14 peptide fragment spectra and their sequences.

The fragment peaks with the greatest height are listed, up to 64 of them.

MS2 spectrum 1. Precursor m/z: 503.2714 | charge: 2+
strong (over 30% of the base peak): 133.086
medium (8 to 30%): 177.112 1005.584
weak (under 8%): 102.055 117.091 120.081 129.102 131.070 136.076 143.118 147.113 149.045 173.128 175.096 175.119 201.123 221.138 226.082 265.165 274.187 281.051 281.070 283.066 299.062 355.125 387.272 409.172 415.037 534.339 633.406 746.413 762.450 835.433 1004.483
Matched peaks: 175.119 [y1 +R]; 274.187 [y2 +V]; 387.272 [y3 +L]; 534.339 [y4 +F]; 633.406 [y5 +V]; 762.450 [y6 +E]; 226.082 [b2-18]; 355.125 [b3-18]; 102.055 [a1]; 120.081 [imm. F]
Candidate: ENEVFLVR
Estimated probability: 90%
Neutral mass: 1004.528 Da
Residues the ladder does not order: E1-N2

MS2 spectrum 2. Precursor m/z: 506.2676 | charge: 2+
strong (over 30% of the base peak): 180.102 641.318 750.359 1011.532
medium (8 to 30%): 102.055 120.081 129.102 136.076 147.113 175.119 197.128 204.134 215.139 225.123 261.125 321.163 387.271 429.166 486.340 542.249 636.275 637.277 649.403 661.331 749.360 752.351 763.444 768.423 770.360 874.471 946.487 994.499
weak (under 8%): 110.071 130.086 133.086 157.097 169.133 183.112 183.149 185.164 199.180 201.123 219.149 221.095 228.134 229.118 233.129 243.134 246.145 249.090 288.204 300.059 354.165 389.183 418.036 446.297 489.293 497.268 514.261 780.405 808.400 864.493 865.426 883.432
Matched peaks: 175.119 [y1 +R]; 288.204 [y2 +L]; 387.271 [y3 +V]; 486.340 [y4 +V]; 649.403 [y5 +Y]; 763.444 [y6 +N]; 864.493 [y7 +T]; 249.090 [b2 +M(+15.99)T]; 221.095 [a2]; 497.268 [prec-18^2+]; 1011.532 [prec]; 136.076 [imm. Y]
Candidate: M(+15.99)TNYVVLR
Estimated probability: 99%
Neutral mass: 1010.521 Da
Residues the ladder does not order: none

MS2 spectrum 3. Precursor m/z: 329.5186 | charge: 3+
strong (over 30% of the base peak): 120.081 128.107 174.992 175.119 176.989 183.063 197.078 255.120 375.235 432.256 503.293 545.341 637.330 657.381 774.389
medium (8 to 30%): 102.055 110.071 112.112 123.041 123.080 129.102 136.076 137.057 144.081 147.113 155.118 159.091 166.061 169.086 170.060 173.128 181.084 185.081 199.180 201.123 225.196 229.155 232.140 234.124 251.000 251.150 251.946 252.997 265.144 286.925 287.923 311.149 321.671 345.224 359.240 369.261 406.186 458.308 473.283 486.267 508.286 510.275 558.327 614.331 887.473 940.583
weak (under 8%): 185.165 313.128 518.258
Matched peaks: 175.119 [y1 +R]; 232.140 [y2 +G]; 345.224 [y3 +L]; 508.286 [y4 +Y]; 637.330 [y5 +E]; 774.389 [y6 +H]; 887.473 [y7 +L]; 185.165 [a2]; 102.055 [imm. E]; 110.071 [imm. H]; 136.076 [imm. Y]
Candidate: VLHEYLGR
Estimated probability: 99%
Neutral mass: 985.534 Da
Residues the ladder does not order: none

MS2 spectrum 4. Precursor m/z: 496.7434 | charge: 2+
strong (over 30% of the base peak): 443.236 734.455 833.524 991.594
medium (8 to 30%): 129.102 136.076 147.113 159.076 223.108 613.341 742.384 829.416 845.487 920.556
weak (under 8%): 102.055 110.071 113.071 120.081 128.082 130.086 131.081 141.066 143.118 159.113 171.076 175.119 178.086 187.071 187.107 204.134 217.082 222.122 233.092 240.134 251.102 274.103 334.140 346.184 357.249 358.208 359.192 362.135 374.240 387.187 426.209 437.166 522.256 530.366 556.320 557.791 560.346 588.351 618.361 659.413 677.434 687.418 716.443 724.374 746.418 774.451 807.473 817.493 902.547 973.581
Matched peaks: 175.119 [y1 +R]; 346.184 [y3 +GN]; 443.236 [y4 +P]; 222.122 [y4^2+]; 556.320 [y5 +I]; 613.341 [y6 +G]; 742.384 [y7 +E]; 829.416 [y8 +S]; 251.102 [b2 +YS]; 437.166 [b4 +EG]; 426.209 [y4-17]; 724.374 [y7-18]; 233.092 [b2-18]; 362.135 [b3-18]; 223.108 [a2]; 274.103 [internal SEG]; 387.187 [internal SEGI]; 102.055 [imm. E]; 136.076 [imm. Y]
Candidate: YSEGIPGNR
Estimated probability: 99%
Neutral mass: 991.472 Da
Residues the ladder does not order: G7-N8

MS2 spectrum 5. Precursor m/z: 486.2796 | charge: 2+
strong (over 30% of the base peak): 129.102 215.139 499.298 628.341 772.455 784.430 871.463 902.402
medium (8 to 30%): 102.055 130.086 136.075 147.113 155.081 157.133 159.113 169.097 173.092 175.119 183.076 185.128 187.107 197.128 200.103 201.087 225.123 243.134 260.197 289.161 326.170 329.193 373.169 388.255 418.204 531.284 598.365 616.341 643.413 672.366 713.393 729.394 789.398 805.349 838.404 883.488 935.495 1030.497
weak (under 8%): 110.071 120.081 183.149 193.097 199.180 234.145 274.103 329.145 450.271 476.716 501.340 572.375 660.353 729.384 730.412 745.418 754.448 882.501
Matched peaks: 147.113 [y1 +K]; 260.197 [y2 +L]; 388.255 [y4 +GA]; 501.340 [y5 +I]; 572.375 [y6 +A]; 643.413 [y7 +A]; 772.455 [y8 +E]; 200.103 [b2 +AQ]; 329.145 [b3 +E]; 129.102 [y1-18]; 130.086 [y1-17]; 754.448 [y8-18]; 882.501 [y9-18]; 883.488 [y9-17]; 183.076 [b2-17]; 102.055 [imm. E]
Candidate: AQEAAIGALK
Estimated probability: 99%
Neutral mass: 970.545 Da
Residues the ladder does not order: A1-Q2, G7-A8

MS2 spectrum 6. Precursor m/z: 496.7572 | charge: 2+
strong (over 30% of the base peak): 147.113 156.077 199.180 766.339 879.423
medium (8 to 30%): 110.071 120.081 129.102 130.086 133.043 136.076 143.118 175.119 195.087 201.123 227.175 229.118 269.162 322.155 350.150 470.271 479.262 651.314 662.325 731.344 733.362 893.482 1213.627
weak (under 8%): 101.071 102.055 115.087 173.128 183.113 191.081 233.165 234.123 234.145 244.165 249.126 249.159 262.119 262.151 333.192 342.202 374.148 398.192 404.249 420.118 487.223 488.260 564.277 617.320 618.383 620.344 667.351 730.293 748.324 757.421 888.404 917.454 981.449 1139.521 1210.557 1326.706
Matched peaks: 147.113 [y1 +K]; 234.145 [y2 +S]; 404.249 [y4 +GL]; 564.277 [y5 +C(+57.02)]; 651.314 [y6 +S]; 766.339 [y7 +D]; 879.423 [y8 +L]; 227.175 [b2 +LL]; 342.202 [b3 +D]; 129.102 [y1-18]; 130.086 [y1-17]; 748.324 [y7-18]; 199.180 [a2]; 420.118 [internal DSC(+57.02)G]; 133.043 [imm. C(cam)]
Candidate: LLDSC(+57.02)GLSK
Estimated probability: 99%
Neutral mass: 991.500 Da
Residues the ladder does not order: G6-L7

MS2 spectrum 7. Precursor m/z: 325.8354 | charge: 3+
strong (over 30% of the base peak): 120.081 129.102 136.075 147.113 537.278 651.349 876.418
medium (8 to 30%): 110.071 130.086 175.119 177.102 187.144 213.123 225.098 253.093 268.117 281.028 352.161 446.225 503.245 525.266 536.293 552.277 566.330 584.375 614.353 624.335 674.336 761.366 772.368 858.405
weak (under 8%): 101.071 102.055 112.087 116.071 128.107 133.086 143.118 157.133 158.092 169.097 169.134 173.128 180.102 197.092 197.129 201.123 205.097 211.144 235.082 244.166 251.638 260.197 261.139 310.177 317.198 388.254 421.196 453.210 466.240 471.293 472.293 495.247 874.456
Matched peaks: 147.113 [y1 +K]; 310.177 [y2 +Y]; 525.266 [y4 +TN]; 624.335 [y5 +V]; 876.418 [y7 +DH]; 352.161 [b3 +VDH]; 552.277 [b5 +VT]; 129.102 [y1-18]; 130.086 [y1-17]; 858.405 [y7-18]; 197.092 [b2-18]; 453.210 [internal DHVT]; 110.071 [imm. H]; 136.075 [imm. Y]
Candidate: VDHVTNYK
Estimated probability: 99%
Neutral mass: 974.484 Da
Residues the ladder does not order: D2-H3

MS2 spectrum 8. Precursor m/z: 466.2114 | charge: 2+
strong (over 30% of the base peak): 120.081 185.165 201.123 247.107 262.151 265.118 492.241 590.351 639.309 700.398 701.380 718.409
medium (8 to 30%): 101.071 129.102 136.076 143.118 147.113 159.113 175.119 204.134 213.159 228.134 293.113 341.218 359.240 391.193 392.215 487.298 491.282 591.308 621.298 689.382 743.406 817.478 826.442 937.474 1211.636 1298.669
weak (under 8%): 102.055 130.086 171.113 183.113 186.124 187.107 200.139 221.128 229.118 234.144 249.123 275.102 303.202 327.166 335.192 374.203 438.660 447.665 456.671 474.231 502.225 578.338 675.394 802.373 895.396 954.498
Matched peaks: 175.119 [y1 +R]; 262.151 [y2 +S]; 391.193 [y3 +E]; 492.241 [y4 +T]; 639.309 [y5 +F]; 802.373 [y6 +Y]; 293.113 [b2 +EY]; 474.231 [y4-18]; 621.298 [y5-18]; 275.102 [b2-18]; 102.055 [a1]; 265.118 [a2]; 120.081 [imm. F]; 136.076 [imm. Y]
Candidate: EYFTESR
Estimated probability: 99%
Neutral mass: 930.408 Da
Residues the ladder does not order: none

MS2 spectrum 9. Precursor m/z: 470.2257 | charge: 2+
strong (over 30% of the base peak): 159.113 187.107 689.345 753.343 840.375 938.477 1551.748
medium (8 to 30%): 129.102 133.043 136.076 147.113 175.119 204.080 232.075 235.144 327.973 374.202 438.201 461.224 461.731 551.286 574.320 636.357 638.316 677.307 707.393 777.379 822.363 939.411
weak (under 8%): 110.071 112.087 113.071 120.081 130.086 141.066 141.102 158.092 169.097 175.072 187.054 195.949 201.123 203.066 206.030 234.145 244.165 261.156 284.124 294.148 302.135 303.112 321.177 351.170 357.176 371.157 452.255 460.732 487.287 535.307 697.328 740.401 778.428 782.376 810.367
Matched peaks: 147.113 [y1 +K]; 294.148 [y2 +M(+15.99)]; 351.170 [y3 +G]; 438.201 [y4 +S]; 551.286 [y5 +I]; 638.316 [y6 +S]; 753.343 [y7 +D]; 840.375 [y8 +S]; 187.107 [b2 +VS]; 302.135 [b3 +D]; 129.102 [y1-18]; 130.086 [y1-17]; 374.202 [y4-64]; 487.287 [y5-64]; 574.320 [y6-64]; 689.345 [y7-64]; 822.363 [y8-18]; 169.097 [b2-18]; 284.124 [b3-18]; 371.157 [b4-18]; 159.113 [a2]; 461.224 [prec-18^2+]; 175.072 [internal SD-28]; 201.123 [internal SI]; 203.066 [internal SD]
Candidate: VSDSISGM(+15.99)K
Estimated probability: 99%
Neutral mass: 938.437 Da
Residues the ladder does not order: none

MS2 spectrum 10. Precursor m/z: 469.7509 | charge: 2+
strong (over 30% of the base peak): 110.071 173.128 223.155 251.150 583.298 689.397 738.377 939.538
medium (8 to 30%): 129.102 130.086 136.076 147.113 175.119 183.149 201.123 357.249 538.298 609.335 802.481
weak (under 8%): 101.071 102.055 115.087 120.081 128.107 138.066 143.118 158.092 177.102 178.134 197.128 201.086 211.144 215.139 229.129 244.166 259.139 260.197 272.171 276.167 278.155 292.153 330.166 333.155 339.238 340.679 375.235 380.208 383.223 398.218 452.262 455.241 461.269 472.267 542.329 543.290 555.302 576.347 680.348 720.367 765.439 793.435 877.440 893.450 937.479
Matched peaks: 175.119 [y1 +R]; 276.167 [y2 +T]; 375.235 [y3 +V]; 538.298 [y4 +Y]; 609.335 [y5 +A]; 738.377 [y6 +E]; 201.123 [b2 +SI]; 330.166 [b3 +E]; 158.092 [y1-17]; 259.139 [y2-17]; 720.367 [y6-18]; 173.128 [a2]; 102.055 [imm. E]; 136.076 [imm. Y]
Candidate: SIEAYVTR
Estimated probability: 99%
Neutral mass: 937.487 Da
Residues the ladder does not order: S1-I2

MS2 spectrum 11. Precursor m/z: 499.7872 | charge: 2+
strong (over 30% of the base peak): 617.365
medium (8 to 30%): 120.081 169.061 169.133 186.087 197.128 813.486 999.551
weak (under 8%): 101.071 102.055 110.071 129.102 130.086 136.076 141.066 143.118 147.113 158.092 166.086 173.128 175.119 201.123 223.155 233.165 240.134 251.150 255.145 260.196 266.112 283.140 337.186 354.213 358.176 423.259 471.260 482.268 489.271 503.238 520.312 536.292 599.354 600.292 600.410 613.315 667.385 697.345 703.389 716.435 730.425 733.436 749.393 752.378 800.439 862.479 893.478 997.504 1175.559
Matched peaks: 147.113 [y1 +K]; 260.196 [y2 +L]; 423.259 [y3 +Y]; 520.312 [y4 +P]; 617.365 [y5 +P]; 716.435 [y6 +V]; 813.486 [y7 +P]; 186.087 [b2 +AN]; 283.140 [b3 +P]; 129.102 [y1-18]; 130.086 [y1-17]; 169.061 [b2-17]; 266.112 [b3-17]; 158.092 [a2]; 255.145 [a3]; 169.133 [internal PV-28]; 197.128 [internal PV]; 358.176 [internal PPY]; 471.260 [internal PPYL]; 667.385 [internal PVPPYL]; 136.076 [imm. Y]
Candidate: ANPVPPYLK
Estimated probability: 99%
Neutral mass: 997.560 Da
Residues the ladder does not order: A1-N2

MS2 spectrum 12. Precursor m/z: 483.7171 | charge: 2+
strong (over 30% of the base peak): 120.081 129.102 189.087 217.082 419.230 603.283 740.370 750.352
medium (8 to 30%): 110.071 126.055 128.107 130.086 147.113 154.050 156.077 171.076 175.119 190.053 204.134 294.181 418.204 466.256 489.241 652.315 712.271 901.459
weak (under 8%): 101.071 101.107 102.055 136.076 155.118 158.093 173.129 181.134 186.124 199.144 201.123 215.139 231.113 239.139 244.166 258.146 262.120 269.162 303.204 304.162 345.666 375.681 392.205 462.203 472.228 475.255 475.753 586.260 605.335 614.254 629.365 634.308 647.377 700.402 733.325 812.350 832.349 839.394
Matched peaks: 175.119 [y1 +R]; 304.162 [y2 +E]; 418.204 [y3 +N]; 489.241 [y4 +A]; 603.283 [y5 +N]; 750.352 [y6 +F]; 375.681 [y6^2+]; 217.082 [b2 +SE]; 158.093 [y1-17]; 586.260 [y5-17]; 733.325 [y6-17]; 189.087 [a2]; 262.120 [internal FN]; 102.055 [imm. E]; 120.081 [imm. F]
Candidate: SEFNANER
Estimated probability: 99%
Neutral mass: 965.420 Da
Residues the ladder does not order: S1-E2

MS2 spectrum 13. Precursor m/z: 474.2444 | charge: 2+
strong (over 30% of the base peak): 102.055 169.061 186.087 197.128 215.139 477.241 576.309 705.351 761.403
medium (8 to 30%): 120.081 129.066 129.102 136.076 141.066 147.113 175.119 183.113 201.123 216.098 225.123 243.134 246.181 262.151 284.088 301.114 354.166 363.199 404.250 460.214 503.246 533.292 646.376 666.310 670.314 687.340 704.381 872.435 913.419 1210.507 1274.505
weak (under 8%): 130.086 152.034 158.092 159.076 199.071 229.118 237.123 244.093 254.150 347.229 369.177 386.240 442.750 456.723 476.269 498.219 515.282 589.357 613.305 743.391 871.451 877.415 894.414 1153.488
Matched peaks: 175.119 [y1 +R]; 262.151 [y2 +S]; 363.199 [y3 +T]; 477.241 [y4 +N]; 576.309 [y5 +V]; 705.351 [y6 +E]; 243.134 [b2 +EI]; 158.092 [y1-17]; 460.214 [y4-17]; 687.340 [y6-18]; 225.123 [b2-18]; 354.166 [b3-18]; 102.055 [a1]; 215.139 [a2]; 201.123 [internal EV-28]; 216.098 [internal NT]; 229.118 [internal EV]
Candidate: EIEVNTSR
Estimated probability: 99%
Neutral mass: 946.474 Da
Residues the ladder does not order: E1-I2
Likely co-fragmented peptide: GQDLEGTVK [z=2] - 147.113 [y1]; 186.087 [b2]; 246.181 [y2]; 301.114 [b3]; 347.229 [y3]; 404.250 [y4]; 533.292 [y5]; 646.376 [y6]; 761.403 [y7]

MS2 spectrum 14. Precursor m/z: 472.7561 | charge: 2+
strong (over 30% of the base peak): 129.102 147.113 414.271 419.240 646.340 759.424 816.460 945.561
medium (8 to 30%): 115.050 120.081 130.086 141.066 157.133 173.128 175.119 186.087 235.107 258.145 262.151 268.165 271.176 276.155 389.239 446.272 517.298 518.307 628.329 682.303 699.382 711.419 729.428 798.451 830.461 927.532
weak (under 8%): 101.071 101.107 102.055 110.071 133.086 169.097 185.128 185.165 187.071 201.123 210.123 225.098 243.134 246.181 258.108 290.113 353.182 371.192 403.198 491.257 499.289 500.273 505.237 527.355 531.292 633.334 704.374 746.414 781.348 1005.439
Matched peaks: 147.113 [y1 +K]; 276.155 [y2 +E]; 389.239 [y3 +L]; 517.298 [y4 +Q]; 646.340 [y5 +E]; 759.424 [y6 +I]; 830.461 [y7 +A]; 115.050 [b2 +GG]; 186.087 [b3 +A]; 129.102 [y1-18]; 130.086 [y1-17]; 258.145 [y2-18]; 499.289 [y4-18]; 500.273 [y4-17]; 628.329 [y5-18]; 353.182 [internal IEQ-18]; 371.192 [internal IEQ]; 101.071 [imm. Q]; 101.107 [imm. K]; 102.055 [imm. E]
Candidate: GGAIEQLEK
Estimated probability: 99%
Neutral mass: 943.498 Da
Residues the ladder does not order: none

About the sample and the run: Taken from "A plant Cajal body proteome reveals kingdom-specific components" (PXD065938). The sample was prepared from Nicotiana benthamiana. Protein cleavage by trypsin. These are deconvoluted peaks, so an ion of higher charge, the precursor included, can appear at its 1+ m/z.